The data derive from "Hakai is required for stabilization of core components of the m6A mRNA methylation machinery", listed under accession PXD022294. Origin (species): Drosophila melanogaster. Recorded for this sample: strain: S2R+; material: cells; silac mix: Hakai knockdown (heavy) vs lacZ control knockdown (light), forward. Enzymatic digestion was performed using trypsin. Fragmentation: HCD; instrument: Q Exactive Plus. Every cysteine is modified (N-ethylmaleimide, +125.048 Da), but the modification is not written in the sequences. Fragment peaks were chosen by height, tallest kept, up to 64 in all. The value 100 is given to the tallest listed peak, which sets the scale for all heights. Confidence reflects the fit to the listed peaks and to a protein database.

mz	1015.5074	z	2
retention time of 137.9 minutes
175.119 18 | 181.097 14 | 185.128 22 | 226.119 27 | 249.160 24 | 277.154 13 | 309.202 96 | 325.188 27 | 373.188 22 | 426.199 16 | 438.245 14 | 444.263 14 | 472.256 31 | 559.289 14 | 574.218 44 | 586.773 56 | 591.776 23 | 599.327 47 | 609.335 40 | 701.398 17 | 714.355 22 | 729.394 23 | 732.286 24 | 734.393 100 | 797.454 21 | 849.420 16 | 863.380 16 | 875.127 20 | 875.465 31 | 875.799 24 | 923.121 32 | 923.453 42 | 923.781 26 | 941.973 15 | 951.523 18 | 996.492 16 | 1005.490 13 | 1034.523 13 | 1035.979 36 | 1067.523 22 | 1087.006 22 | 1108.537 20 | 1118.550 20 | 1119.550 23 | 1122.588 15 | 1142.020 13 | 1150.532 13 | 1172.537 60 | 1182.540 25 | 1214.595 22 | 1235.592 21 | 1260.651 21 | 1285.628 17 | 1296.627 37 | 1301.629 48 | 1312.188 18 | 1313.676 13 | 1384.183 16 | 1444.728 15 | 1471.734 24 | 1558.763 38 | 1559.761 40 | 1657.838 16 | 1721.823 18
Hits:
1. FPQVSGISFAFDPQAEPGK[+8.0142]: near certain, 99%
Explained intensity: 42%
Cleavages seen: 12 of 18
Taxon: Drosophila melanogaster
Precursor neutral mass: 2029.000 Da
Peak labels:
m/z 309.20: y3
m/z 325.19: int. PQV
m/z 373.19: b3
m/z 426.20: int. PQAE
m/z 438.25: y4
m/z 444.26: a4
m/z 472.26: b4
m/z 559.29: b5
m/z 701.40: a7
m/z 729.39: b7
m/z 734.39: y7
m/z 849.42: y8
m/z 941.97: y18++
m/z 996.49: y9
m/z 1034.52: b10
m/z 1067.52: y10
m/z 1214.60: y11
m/z 1296.63: b12
m/z 1301.63: y12
m/z 1471.73: y14
m/z 1558.76: y15
m/z 1559.76: y15 isotope
m/z 1657.84: y16
m/z 1721.82: b16